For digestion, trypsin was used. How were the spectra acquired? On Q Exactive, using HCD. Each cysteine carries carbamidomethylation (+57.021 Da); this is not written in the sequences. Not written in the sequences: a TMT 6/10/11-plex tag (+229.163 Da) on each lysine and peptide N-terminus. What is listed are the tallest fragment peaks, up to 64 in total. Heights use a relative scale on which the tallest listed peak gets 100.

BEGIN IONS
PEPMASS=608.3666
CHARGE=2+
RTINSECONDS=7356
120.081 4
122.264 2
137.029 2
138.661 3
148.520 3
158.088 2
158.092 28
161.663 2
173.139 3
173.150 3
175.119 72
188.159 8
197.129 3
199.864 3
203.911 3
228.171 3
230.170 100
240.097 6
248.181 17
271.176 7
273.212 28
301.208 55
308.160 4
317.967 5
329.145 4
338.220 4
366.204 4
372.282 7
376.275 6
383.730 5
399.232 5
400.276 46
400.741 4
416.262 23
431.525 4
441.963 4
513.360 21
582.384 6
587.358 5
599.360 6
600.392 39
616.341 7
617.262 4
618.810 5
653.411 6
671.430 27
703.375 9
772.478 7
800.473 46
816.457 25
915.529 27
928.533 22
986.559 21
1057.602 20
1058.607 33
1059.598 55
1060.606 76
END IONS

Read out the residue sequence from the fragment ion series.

Given a precursor m/z of 608.3666 and a charge of 2+, the neutral mass equals 1214.719 Da.

y fragments, read from the C-terminus, starting with one water and one proton (19.018):
y1 175.119: +156.101 = R
y3 416.262: +241.143 = a gap consistent with L/I + Q
y5 616.341: +200.079 = a gap consistent with A + E
y6 703.375: +87.034 = S
y7 816.457: +113.082 = L/I
y8 915.529: +99.072 = V
From the last y ion to the intact peptide (MH+): 300.20 = A with the terminal +229.16

Series: b; read from: N-terminus; start: a proton (1.007):
b1 301.208: +300.201 = A with the terminal +229.16
b2 400.276: +99.068 = V
b3 513.360: +113.084 = L/I
b4 600.392: +87.032 = S
b5 671.430: +71.038 = A
b6 800.473: +129.043 = E
b7 928.533: +128.060 = Q
Going from the last b ion to the whole peptide (MH+ minus water): 269.18 = a gap consistent with L/I + R

b 928.533 plus y 175.119 differs from the neutral mass plus two protons by 113.08 = L/I

The matching peptide is AVLSAEQLR; 1214.719 Da is its calculated mass. The mass differences alone cannot distinguish L from I.

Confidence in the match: very high, 99%
Ion assignments:
158.09  y1-NH3
175.12  y1
230.17  intact tag
271.18  y2-NH3
273.21  a1
301.21  b1
329.15  internal AEQ
372.28  a2
399.23  y3-NH3
400.28  b2
416.26  y3
513.36  b3
582.38  b4-H2O
599.36  p-H2O++
600.39  b4
616.34  y5
671.43  b5
703.38  y6
772.48  a6
800.47  b6
816.46  y7
915.53  y8
928.53  b7